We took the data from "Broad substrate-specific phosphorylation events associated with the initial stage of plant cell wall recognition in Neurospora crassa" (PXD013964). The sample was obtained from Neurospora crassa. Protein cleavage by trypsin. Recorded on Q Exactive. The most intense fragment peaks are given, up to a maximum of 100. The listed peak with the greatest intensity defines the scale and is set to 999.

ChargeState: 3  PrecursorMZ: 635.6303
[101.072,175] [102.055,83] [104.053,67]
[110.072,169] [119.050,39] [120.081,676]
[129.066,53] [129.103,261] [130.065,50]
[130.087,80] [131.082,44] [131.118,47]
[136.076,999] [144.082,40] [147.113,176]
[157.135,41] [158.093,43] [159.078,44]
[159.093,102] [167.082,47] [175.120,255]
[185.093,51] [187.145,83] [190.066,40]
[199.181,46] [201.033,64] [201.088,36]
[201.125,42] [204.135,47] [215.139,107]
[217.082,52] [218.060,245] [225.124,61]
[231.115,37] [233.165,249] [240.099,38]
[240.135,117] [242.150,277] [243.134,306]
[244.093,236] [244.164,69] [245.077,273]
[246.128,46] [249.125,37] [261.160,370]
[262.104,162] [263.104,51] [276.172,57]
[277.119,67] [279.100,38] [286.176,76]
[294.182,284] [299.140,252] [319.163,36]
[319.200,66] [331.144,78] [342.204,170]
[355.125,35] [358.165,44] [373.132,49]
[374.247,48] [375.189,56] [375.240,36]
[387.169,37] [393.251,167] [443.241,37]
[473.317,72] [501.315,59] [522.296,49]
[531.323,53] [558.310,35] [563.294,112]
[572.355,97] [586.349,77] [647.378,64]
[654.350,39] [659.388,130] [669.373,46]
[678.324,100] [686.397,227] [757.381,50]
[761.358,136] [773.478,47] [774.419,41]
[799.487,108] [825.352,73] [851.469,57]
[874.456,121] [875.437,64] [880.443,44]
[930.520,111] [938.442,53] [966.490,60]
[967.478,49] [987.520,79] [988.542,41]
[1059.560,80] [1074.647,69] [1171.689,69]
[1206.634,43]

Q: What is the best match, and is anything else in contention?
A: YYDEQFEMLNATRPK (prob. 0.99)

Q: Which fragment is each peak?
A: 147.113 (y1+), 244.164 (y2+), 501.315 (y4+), 572.355 (y5+), 686.397 (y6+), 799.487 (y7+), 930.520 (y8+), 1059.560 (y9+), 1206.634 (y10+), 129.103 (y1-H2O+), 130.087 (y1-NH3+), 669.373 (y6-NH3+), 299.140 (a2+), 101.072 (immonium Q), 102.055 (immonium E), 104.053 (immonium M), 120.081 (immonium F), 136.076 (immonium Y)

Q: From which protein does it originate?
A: Histidinol-phosphatase (NCU06974, Q7SAH5), residues 159 to 173.

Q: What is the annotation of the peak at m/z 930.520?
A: You are looking at y8+ at m/z 930.520, which corresponds to the last 8 residues (MLNATRPK), charge 1+.

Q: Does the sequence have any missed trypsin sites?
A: Missed cleavages: none.

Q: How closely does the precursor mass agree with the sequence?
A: Calculation gives m/z 635.6331, hence an error of -4.4 ppm.